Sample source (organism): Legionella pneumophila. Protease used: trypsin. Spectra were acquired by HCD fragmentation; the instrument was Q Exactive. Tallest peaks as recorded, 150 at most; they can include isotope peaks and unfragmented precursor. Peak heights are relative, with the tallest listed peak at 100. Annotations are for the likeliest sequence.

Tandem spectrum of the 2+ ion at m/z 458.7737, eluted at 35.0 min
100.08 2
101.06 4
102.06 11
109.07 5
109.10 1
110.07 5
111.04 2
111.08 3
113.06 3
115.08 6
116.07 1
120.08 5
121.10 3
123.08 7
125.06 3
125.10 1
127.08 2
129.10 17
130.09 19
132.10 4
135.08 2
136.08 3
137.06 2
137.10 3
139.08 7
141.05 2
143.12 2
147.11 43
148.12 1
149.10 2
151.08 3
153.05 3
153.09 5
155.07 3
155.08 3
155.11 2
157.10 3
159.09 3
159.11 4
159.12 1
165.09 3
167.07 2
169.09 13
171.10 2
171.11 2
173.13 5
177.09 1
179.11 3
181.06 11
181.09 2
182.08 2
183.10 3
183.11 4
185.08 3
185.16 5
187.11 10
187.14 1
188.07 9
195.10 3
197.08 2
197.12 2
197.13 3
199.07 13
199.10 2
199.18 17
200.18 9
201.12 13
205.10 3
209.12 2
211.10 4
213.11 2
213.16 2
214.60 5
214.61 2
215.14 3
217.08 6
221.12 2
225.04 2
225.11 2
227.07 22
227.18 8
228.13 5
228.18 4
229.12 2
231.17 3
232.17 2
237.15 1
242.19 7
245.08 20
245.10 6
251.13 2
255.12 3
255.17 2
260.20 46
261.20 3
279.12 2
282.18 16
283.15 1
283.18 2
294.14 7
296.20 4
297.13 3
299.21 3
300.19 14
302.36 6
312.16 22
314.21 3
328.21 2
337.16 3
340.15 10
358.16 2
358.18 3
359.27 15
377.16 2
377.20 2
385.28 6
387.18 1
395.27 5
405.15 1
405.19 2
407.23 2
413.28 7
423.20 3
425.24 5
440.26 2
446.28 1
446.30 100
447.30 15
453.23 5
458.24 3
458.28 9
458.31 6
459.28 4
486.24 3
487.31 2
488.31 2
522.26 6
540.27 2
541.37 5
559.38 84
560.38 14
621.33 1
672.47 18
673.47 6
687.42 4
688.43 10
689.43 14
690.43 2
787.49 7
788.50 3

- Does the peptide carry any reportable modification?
  The answer is no.

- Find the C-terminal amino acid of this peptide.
  K = lysine.

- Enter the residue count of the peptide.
  Residues: 8.

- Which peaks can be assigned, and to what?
  147.11	y1
260.20	y2
359.27	y3
446.30	y4
559.38	y5
672.47	y6
787.49	y7
245.08	b2
358.16	b3
129.10	y1-18
130.09	y1-17
242.19	y2-18
215.14	y4-17^2+
541.37	y5-18
227.07	b2-18
340.15	b3-18
453.23	b4-18
540.27	b5-18
102.06	a1
217.08	a2
159.11	internal SV-28
173.13	internal LS-28
183.11	internal LS-18
185.16	internal VI-28
187.11	internal SV
199.18	internal IL-28
201.12	internal LS
213.16	internal VI
227.18	internal IL
229.12	internal DI
282.18	internal LSV-18
296.20	internal ILS-18
300.19	internal LSV
314.21	internal ILS
413.28	internal ILSV
148.12	y1 M+1
261.20	y2 M+1
283.18	internal LSV-18 M+1
447.30	y4 M+1
560.38	y5 M+1
673.47	y6 M+1
788.50	y7 M+1

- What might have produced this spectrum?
  EDILSVIK (99%)

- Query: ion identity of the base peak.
  The ion observed at m/z 446.30 is y4. It represents the last 4 residues (SVIK), charge 1+.

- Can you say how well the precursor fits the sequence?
  Calc. m/z 458.7711, error +5.6 ppm.